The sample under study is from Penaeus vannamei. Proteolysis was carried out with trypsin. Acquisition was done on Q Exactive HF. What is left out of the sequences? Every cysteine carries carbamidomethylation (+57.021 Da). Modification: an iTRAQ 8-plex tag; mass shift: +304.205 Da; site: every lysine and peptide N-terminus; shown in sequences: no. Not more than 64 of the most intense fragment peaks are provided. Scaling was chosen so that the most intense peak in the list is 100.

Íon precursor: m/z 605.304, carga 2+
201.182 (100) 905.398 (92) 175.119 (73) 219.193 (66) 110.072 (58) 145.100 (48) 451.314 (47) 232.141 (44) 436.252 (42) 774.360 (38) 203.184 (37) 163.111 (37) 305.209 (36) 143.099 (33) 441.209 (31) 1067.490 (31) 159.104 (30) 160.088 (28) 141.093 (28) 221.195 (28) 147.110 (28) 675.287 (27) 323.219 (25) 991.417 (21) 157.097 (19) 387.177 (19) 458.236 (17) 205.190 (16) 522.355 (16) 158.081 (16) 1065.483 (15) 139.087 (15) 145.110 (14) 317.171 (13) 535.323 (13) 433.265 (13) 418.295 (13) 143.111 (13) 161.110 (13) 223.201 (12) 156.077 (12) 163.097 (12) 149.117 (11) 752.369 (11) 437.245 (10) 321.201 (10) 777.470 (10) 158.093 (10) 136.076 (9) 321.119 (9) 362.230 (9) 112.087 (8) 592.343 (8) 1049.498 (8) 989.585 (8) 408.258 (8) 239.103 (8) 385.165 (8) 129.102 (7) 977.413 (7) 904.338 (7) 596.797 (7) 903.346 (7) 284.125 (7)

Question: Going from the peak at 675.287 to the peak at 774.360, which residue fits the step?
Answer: The difference is 99.073, which corresponds to valine (V), residue mass 99.068.

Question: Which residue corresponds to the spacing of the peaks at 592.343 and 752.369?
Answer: That is a gap of 160.026, so it matches cysteine (C) with carbamidomethylation (residue mass 160.031).

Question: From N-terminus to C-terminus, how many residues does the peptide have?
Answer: It has 8 residues.

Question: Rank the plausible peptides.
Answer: MVGCPGER - 95%

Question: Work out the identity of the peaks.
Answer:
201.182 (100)[unassigned] 905.398 (92)[unassigned] 175.119 (73)[y1] 219.193 (66)[unassigned] 110.072 (58)[unassigned] 145.100 (48)[unassigned] 451.314 (47)[unassigned] 232.141 (44)[unassigned] 436.252 (42)[b1] 774.360 (38)[y7] 203.184 (37)[unassigned] 163.111 (37)[unassigned] 305.209 (36)[unassigned] 143.099 (33)[unassigned] 441.209 (31)[y4-NH3] 1067.490 (31)[unassigned] 159.104 (30)[unassigned] 160.088 (28)[unassigned] 141.093 (28)[unassigned] 221.195 (28)[unassigned] 147.110 (28)[unassigned] 675.287 (27)[y6] 323.219 (25)[unassigned] 991.417 (21)[unassigned] 157.097 (19)[unassigned] 387.177 (19)[unassigned] 458.236 (17)[y4] 205.190 (16)[unassigned] 522.355 (16)[unassigned] 158.081 (16)[unassigned] 1065.483 (15)[unassigned] 139.087 (15)[unassigned] 145.110 (14)[unassigned] 317.171 (13)[unassigned] 535.323 (13)[b2] 433.265 (13)[unassigned] 418.295 (13)[unassigned] 143.111 (13)[unassigned] 161.110 (13)[unassigned] 223.201 (12)[unassigned] 156.077 (12)[unassigned] 163.097 (12)[unassigned] 149.117 (11)[unassigned] 752.369 (11)[b4] 437.245 (10)[unassigned] 321.201 (10)[unassigned] 777.470 (10)[unassigned] 158.093 (10)[y1-NH3] 136.076 (9)[unassigned] 321.119 (9)[unassigned] 362.230 (9)[unassigned] 112.087 (8)[Imm-R-NH3] 592.343 (8)[b3] 1049.498 (8)[unassigned] 989.585 (8)[unassigned] 408.258 (8)[a1] 239.103 (8)[unassigned] 385.165 (8)[unassigned] 129.102 (7)[unassigned] 977.413 (7)[unassigned] 904.338 (7)[unassigned] 596.797 (7)[precursor-NH3++] 903.346 (7)[unassigned] 284.125 (7)[unassigned]

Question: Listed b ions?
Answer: b1, b2, b3 and b4.

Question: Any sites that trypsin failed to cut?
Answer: No missed cleavages.

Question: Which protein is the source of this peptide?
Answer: JHE-like carboxylesterase 1 (C7M84_007900, A0A423TB40), residues 37 to 44; number of other genes with the same peptide: 1.

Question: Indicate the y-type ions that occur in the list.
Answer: y1, y4, y6 and y7.